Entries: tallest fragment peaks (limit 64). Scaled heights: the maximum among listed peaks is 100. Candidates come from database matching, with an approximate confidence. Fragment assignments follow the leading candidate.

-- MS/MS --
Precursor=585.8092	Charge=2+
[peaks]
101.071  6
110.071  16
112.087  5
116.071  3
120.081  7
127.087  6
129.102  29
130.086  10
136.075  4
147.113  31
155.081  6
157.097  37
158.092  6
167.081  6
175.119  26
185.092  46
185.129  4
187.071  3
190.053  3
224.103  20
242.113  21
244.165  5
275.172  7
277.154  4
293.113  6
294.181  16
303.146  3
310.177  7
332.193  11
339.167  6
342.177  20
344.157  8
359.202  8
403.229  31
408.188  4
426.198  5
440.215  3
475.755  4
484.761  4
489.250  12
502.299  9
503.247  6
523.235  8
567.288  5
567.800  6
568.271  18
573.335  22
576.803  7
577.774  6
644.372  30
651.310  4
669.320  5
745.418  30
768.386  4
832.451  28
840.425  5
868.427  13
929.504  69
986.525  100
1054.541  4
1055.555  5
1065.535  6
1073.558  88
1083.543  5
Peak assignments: 147.113 (y(1) +K), 275.172 (y(2) +Q), 332.193 (y(3) +G), 403.229 (y(4) +A), 502.299 (y(5) +V), 573.335 (y(6) +A), 644.372 (y(7) +A), 745.418 (y(8) +T), 832.451 (y(9) +S), 929.504 (y(10) +P), 986.525 (y(11) +G), 1073.558 (y(12) +S), 185.092 (b(2) +PS), 242.113 (b(3) +G), 339.167 (b(4) +P), 426.198 (b(5) +S), 669.320 (b(8) +TAA), 768.386 (b(9) +V), 129.102 (y(1)-H2O), 130.086 (y(1)-NH3), 484.761 (y(11)-H2O++), 1055.555 (y(12)-H2O), 167.081 (b(2)-H2O), 224.103 (b(3)-H2O), 408.188 (b(5)-H2O), 651.310 (b(8)-H2O), 157.097 (a(2)), 576.803 (parent-H2O++), 127.087 (internal-GP-CO), 155.081 (internal-GP), 101.071 (imm(Q))
Hits:
* PSGPSTAAVAGQK [99%]
Molecular formula: C49H83N15O18
Precursor error: -0.2 ppm
Cleavages seen: 12 of 12
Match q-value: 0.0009
Stretches of unproven order: none

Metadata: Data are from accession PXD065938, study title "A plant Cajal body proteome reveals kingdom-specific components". The sample originates from Nicotiana benthamiana. Conditions of this sample: material: leaf nuclear fractions and isolated Cajal bodies; extract: fluorescence-activated sorted nuclei and particles, crosslink reversed; method: label-free, Orbitrap Exploris 480, top20 HCD; pooled peak list. Peptides were produced with trypsin as the protease. Peaks come from MaxQuant's processed lists, in which most multiply charged fragments are given as 1+.